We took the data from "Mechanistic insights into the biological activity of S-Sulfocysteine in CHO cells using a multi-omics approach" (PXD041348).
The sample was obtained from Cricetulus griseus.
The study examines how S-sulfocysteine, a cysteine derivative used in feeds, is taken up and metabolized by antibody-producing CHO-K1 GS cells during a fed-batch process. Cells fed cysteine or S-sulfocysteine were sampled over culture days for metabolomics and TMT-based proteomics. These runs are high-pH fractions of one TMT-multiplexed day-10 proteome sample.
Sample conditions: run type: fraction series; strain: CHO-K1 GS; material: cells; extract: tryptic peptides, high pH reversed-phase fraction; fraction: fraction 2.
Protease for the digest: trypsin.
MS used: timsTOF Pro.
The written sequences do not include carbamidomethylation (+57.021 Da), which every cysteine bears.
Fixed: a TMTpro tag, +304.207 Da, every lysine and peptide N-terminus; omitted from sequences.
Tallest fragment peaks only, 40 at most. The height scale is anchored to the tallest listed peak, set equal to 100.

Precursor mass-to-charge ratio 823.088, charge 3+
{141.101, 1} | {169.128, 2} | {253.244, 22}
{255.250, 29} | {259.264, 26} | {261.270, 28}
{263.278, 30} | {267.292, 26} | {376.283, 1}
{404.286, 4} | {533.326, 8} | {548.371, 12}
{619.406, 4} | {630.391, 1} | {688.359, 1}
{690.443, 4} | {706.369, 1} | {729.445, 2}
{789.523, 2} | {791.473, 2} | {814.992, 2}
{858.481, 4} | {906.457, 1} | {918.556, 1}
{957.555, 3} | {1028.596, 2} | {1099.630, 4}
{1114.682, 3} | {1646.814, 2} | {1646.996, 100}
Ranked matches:
#1 ENGTAEVDASTPAEPGWK (tentative)
Peak labels: 791.473 [y4], 706.369 [b4], 906.457 [b6], 688.359 [b4-H2O]
Further peaks fit a co-eluting peptide: VEPVEVAAPK, charge 2, m/z 824.00; its peaks: 533.326 [b2], 548.371 [y2], 619.406 [y3], 690.443 [y4], 729.445 [b4], 918.556 [y6], 957.555 [b6], 1028.596 [b7], 1099.630 [b8], 1114.682 [y8]